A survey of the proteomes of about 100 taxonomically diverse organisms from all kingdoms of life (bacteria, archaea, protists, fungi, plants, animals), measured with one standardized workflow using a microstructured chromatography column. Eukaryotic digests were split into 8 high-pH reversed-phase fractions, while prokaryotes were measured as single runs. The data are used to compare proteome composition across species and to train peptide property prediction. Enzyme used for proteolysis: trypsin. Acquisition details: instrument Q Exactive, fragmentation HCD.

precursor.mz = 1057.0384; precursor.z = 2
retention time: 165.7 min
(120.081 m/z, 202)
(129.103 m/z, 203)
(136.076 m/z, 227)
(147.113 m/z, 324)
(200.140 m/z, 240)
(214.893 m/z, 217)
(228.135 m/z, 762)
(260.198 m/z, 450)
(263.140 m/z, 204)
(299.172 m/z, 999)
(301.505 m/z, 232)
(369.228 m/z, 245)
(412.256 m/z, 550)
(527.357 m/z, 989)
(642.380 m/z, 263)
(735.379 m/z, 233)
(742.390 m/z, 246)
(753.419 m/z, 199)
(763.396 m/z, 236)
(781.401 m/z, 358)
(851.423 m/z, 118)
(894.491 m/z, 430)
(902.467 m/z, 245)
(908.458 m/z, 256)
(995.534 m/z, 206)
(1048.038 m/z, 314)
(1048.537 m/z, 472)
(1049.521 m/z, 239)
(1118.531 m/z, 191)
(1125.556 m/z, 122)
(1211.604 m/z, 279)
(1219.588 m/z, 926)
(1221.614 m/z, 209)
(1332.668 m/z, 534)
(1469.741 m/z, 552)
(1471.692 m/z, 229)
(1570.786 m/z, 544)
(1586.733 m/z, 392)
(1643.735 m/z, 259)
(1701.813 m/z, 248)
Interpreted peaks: 299.17 b3 | 527.36 y5 | 1219.59 y11 | 228.14 b2 | 1469.74 y13 | 412.26 b4 | 1570.79 y14 | 1332.67 y12 | 1048.54 p-NH3++ | 260.20 y2 | 894.49 b8 | 1586.73 b14 | 781.40 b7 | 147.11 y1 | 1048.04 p-H2O++ | 1211.60 b11 | 642.38 y6 | 1643.74 b15 | 1701.81 y15 | 902.47 y8 | 200.14 a2 | 763.40 b7-H2O | 735.38 y13++ | 1471.69 b13 | 995.53 b9 | 129.10 y1-H2O | 753.42 y7-H2O | 1118.53 y10 | 851.42 y15++
Sequences that fit:
1. NLALMTHITTDMEDGPIIK (near certain, 99%)
PTMs: none; Precursor error: +1.3 ppm; Share of listed intensity explained: 83%; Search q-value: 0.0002; Measured neutral mass: 2112.062 Da; Stretches of unproven order: N1-L2, T10-D11, M12-E13, P16-I17